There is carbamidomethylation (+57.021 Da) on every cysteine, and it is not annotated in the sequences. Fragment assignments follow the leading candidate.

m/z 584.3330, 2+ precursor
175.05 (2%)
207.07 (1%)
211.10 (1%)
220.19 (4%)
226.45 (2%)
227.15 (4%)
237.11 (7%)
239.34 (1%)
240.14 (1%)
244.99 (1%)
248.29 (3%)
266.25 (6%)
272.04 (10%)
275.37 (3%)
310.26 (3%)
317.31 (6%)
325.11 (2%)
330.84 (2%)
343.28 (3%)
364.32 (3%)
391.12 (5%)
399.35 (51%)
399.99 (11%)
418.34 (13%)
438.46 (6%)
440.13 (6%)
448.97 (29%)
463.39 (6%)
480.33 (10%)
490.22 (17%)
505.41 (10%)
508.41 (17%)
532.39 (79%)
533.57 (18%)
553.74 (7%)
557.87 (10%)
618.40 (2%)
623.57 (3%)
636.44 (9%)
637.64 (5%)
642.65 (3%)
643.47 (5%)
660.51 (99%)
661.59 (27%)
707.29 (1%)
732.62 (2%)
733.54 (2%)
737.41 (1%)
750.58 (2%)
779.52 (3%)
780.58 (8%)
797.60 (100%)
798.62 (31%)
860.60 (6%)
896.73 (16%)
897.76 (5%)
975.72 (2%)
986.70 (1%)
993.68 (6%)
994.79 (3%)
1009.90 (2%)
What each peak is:
317.31  y3 +AAR
418.34  y4 +T
532.39  y5 +N
660.51  y6 +K
797.60  y7 +H
399.35  y7^2+
896.73  y8 +V
448.97  y8^2+
505.41  y9^2+ +L
508.41  b5
636.44  b6 +K
750.58  b7 +N
993.68  b10 +TAA
643.47  y6-NH3
779.52  y7-H2O
780.58  y7-NH3
732.62  b7-H2O
975.72  b10-H2O
343.28  a4
480.33  a5
533.57  y5 13C
637.64  b6 13C
661.59  y6 13C
798.62  y7 13C
897.76  y8 13C
994.79  b10 13C
Suggested sequence: TGLVHKNTAAR - 99%
Modified residues: none
From protein: Small ribosomal subunit protein bS20 (rpsT, P21477)
Residues: 64-74
Species: Bacillus subtilis

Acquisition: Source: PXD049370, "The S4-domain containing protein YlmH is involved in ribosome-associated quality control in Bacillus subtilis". The biological material was derived from Bacillus subtilis subsp. subtilis str. 168. For digestion, trypsin was used. The instrument used was Q Exactive Plus. Expect fragment mass errors of up to 0.5 m/z.